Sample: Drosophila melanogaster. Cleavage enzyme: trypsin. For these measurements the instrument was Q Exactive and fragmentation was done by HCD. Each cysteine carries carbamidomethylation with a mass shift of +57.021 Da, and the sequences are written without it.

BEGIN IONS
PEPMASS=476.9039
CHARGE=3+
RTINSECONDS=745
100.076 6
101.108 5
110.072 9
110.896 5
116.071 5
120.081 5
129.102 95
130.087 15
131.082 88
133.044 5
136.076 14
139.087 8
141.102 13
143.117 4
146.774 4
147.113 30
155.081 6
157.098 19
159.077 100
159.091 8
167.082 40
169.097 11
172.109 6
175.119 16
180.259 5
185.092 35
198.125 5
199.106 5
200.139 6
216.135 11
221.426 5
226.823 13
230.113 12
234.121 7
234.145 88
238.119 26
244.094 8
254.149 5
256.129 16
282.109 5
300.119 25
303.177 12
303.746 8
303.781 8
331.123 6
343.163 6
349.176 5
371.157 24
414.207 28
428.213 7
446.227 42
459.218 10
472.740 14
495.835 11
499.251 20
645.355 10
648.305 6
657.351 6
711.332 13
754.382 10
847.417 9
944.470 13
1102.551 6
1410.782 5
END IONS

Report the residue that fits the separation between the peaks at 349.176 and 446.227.
The residue mass of proline (P) is 97.053, which matches the gap of 97.051.

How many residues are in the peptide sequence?
15 residues in total.

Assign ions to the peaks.
y1 147.11 | y2 234.15 | y3 349.18 | y4 446.23 | y6 645.36 | y8 847.42 | y9 944.47 | y9++ 472.74 | y11 1102.55 | b2 159.08 | b3 230.11 | y1-H2O 129.10 | y1-NH3 130.09 | y2-H2O 216.14 | y4-H2O 428.21 | y10-H2O++ 499.25 | a2 131.08 | int(AP-CO) 141.10 | int(PS-CO) 157.10 | int(PS-H2O) 167.08 | int(AP) 169.10 | int(PS) 185.09 | int(AK) 200.14 | int(APS-H2O) 238.12 | int(APS) 256.13 | int(PSD-H2O) 282.11 | int(PSD) 300.12 | int(SAPS) 343.16 | int(APSD) 371.16 | immonium K 101.11

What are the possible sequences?
SAAPSAPSDAKPDSK, very high, 99%